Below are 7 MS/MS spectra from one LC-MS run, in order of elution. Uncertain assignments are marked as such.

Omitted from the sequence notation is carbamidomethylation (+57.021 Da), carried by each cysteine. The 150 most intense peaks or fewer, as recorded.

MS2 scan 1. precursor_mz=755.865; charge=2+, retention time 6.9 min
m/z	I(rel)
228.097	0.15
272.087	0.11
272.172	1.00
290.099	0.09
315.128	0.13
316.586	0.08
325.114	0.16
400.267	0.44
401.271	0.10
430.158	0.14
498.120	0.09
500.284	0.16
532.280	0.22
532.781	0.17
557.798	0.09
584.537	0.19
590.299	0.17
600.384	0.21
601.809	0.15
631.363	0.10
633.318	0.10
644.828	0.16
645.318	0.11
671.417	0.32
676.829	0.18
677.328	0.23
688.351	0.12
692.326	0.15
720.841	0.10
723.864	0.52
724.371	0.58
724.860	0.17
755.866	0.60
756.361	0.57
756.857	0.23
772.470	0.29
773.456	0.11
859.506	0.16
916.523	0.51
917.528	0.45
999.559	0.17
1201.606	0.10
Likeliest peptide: ASSSDM[Oxidation]GSTAK[Lactyl]KPR (moderate, 75%) or ASSSDM[Oxidation]GSTAKK[Lactyl]PR (very low, 10%)
These differ only in where the modification sits.
Protein match: DNA topoisomerase 3-alpha (TOP3A, Q13472)
Precursor neutral mass: 1509.715 Da
Marked peaks (first sequence):
- 272.172: y(2)
- 755.866: p++
- 724.371: p-CH4SO++ iso1
- 756.361: p++ iso1
- 723.864: p-CH4SO++
- 916.523: y(8)
- 917.528: y(8) iso1
- 400.267: y(3)
- 671.417: y(5)
- 772.470: y(6)
- 756.857: p++ iso2
- 677.328: y(12)++ iso1
- 532.280: y(9)++
- 600.384: y(4)
- 676.829: y(12)++
- 999.559: y(9)-CH4SO
- 532.781: y(9)++ iso1
- 644.828: y(12)-CH4SO++
- 859.506: y(7)
- 500.284: y(9)-CH4SO++
- 228.097: b(3)-H2O
- 430.158: b(5)-H2O
- 315.128: b(4)-H2O
- 272.087: int SSD-H2O
- 633.318: y(11)++
- 401.271: y(3) iso1
- 290.099: int SSD

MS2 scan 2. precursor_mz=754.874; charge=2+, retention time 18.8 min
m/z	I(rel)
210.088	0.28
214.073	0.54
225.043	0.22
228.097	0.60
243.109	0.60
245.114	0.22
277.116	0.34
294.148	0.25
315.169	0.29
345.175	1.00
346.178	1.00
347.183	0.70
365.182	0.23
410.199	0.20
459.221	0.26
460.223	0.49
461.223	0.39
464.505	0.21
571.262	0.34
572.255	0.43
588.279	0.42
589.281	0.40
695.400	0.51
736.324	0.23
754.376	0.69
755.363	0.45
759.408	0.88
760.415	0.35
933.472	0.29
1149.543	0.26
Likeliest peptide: ASSLSESSPPK[Lactyl]AM[Oxidation]K at M+1 (low, 40%)
Precursor neutral mass: 1507.733 Da (M+1 peak)
Marked peaks:
- 759.408: y(6)
- 228.097: b(3)-H2O
- 760.415: y(6) iso1
- 933.472: y(8)
- 1149.543: y(10)
- 294.148: y(2)
- 365.182: y(3)

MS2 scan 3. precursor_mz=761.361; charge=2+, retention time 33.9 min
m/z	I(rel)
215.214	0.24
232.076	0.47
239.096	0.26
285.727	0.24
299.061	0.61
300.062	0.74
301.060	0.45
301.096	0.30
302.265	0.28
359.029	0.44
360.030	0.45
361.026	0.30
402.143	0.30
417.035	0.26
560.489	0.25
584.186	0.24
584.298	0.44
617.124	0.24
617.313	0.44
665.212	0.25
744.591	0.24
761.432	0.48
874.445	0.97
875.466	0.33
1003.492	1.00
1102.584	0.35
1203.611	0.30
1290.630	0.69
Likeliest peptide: ACSTVEGK[Lactyl]WQQR (high, 90%)
PTMs: lactylation on K8
Monoisotopic mass: 1520.7042 Da
Explained intensity: 42%
Protein match: BRCA1-A complex subunit RAP80 (UIMC1, Q96RL1)
Precursor neutral mass: 1520.707 Da
Residues whose order the peaks leave open: A1-C2, G7-K8, W9-R12
Marked peaks:
- 1003.492: y(7)
- 874.445: y(6)
- 1290.630: y(10)
- 232.076: b(2)
- 617.313: y(4)
- 1102.584: y(8)
- 402.143: b(4)-H2O
- 1203.611: y(9)
- 301.096: b(3)-H2O

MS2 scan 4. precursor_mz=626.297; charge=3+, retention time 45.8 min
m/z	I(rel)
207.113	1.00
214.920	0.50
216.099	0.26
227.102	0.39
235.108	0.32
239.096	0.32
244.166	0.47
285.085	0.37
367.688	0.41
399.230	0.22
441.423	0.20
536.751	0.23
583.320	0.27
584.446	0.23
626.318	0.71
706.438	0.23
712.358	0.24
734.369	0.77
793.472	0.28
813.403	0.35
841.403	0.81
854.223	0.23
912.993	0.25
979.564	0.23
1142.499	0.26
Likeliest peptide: RPK[Lactyl]EEEWDPEYTPK at M+1 (low, 40%)
Precursor neutral mass: 1875.869 Da (M+1 peak)
Marked peaks:
- 841.403: b(6)
- 734.369: y(6)
- 244.166: y(2)
- 367.688: y(6)++
- 813.403: a(6)
- 583.320: b(4)
- 1142.499: b(8)
- 712.358: b(5)

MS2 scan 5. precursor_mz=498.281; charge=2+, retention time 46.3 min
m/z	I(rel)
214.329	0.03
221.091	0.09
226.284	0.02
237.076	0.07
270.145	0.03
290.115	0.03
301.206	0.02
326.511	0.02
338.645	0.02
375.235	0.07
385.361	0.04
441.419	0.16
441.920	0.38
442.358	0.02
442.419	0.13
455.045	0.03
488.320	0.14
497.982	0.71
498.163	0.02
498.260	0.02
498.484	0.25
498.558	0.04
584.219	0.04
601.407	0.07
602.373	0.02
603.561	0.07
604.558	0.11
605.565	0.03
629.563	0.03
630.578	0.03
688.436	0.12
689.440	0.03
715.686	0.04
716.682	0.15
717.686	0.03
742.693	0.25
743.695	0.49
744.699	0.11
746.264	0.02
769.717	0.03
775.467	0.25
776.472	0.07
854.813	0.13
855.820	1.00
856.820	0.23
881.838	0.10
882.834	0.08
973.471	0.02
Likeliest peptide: GYSSLLK[Lactyl]R (moderate, 75%)
Precursor neutral mass: 994.547 Da
Marked peaks:
- 775.467: y(6)
- 488.320: y(3)
- 688.436: y(5)
- 221.091: b(2)
- 601.407: y(4)
- 375.235: y(2)
- 776.472: y(6) iso1
- 689.440: y(5) iso1
- 290.115: b(3)-H2O
- 301.206: y(4)++

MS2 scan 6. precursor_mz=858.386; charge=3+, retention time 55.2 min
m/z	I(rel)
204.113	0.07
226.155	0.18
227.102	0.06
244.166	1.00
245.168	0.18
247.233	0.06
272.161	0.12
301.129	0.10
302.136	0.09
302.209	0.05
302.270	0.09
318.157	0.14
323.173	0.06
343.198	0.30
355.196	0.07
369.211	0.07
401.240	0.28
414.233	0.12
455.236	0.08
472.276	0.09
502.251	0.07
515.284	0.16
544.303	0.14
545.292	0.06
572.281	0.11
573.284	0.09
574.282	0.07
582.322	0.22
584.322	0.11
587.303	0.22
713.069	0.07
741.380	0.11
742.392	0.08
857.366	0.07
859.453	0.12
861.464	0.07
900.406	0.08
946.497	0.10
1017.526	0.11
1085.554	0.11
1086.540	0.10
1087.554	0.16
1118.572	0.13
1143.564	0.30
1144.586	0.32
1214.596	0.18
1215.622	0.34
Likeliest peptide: K[Lactyl]AAAPAPEEEM[Oxidation]DECEQALAAEPK (low, 40%)
Precursor neutral mass: 2572.136 Da
Marked peaks:
- 244.166: y(2)
- 343.198: b(3)
- 582.322: b(6)
- 245.168: y(2) iso1
- 226.155: y(2)-H2O
- 515.284: y(5)
- 272.161: b(2)
- 414.233: b(4)
- 355.196: y(3)-H2O

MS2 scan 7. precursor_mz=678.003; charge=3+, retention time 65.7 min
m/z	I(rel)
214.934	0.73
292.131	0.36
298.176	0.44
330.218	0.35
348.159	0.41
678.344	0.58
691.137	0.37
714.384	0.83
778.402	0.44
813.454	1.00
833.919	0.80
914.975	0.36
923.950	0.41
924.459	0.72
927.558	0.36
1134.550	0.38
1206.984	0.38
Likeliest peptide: SPYQEFTDHLVK[Lactyl]THTR at M+1 (low, 40%)
Precursor neutral mass: 2030.987 Da (M+1 peak)
Marked peaks:
- 813.454: y(6)
- 714.384: y(5)
- 833.919: y(13)-NH3++
- 924.459: y(14)++ iso1
- 778.402: y(12)++
- 923.950: y(14)++
- 348.159: b(3)

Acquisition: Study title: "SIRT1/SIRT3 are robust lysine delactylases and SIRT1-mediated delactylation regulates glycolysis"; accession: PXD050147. The sample is from Homo sapiens. The study asks whether the sirtuins SIRT1 and SIRT3 remove lysine lactylation (Kla) and which proteins they target. Proteins from wild-type, SIRT1 knockout and SIRT3 knockout HepG2 cells were digested, and lactylated or acetylated peptides were enriched with pan-specific antibodies and quantified. Sample conditions: strain: HepG2; material: cells; health: hepatoblastoma; genotype: SIRT1 knockout; extract: lysine lactylation peptide enrichment (pan anti-Kla). The peptides come from proteins digested with trypsin. For these measurements the instrument was Q Exactive HF and fragmentation was done by HCD.